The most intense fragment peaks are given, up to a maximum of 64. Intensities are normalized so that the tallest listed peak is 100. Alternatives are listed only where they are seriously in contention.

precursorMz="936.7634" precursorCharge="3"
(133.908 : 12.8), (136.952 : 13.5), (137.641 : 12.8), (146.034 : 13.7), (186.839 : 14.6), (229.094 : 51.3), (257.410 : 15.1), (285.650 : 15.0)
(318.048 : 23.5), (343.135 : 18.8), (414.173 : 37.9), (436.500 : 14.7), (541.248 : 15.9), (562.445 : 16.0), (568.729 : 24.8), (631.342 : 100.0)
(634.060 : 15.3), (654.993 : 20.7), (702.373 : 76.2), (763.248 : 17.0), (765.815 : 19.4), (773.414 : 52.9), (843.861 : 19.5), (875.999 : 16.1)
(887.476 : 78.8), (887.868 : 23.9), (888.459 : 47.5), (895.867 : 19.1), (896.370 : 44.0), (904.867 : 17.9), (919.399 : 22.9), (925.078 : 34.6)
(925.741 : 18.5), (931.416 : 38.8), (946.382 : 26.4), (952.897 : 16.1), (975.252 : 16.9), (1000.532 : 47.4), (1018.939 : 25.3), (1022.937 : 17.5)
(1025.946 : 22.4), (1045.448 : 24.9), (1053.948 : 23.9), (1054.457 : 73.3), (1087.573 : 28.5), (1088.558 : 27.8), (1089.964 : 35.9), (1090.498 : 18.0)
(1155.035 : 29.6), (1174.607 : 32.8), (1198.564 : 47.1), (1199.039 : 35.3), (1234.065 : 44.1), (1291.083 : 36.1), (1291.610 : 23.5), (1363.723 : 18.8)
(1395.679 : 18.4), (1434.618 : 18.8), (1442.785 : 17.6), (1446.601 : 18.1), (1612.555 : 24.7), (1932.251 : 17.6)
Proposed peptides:
1) NNNASNTFSHSNASTSSSLNAAPNTTAK	90%
Mods: none
Elemental formula: C112H178N38O47
Calculated mass: 2807.2707 Da
Precursor error: -0.8 ppm
Cleavages seen: 10 of 27
Protein: Ataxin-2 homolog (ath1, Q9USW1)
Position in protein: 734-761
Residues the ladder does not order: S5-S14, T15-S16, L19-N20, P23-K28
Marked peaks: b2 at 229.094, b3 at 343.135, b4 at 414.173, y6 at 631.342, y7 at 702.373, b15-17^2 at 765.815, y8 at 773.414, b18-18^2 at 895.867, b18-17^2 at 896.370, b18^2 at 904.867, b19-17^2 at 952.897, y10 at 1000.532, b21-17^2 at 1045.448, b21^2 at 1053.948, y11 at 1087.573, y12 at 1174.607, b14 at 1446.601

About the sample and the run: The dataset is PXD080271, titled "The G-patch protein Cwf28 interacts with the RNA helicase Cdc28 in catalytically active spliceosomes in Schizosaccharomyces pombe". Sample from Schizosaccharomyces pombe. Conditions of this sample: strain: h- cwf28-TAP::KanMX4; genotype: Cwf28 C-terminally TAP-tagged; material: tandem affinity purification eluate from cells; treatment: bait: Cwf28-TAP; medium: YE + 5S, 32 °C; extract: tandem affinity purification, tryptic digest. For digestion, trypsin was used. Instrument = LTQ Orbitrap Elite; fragmentation = HCD.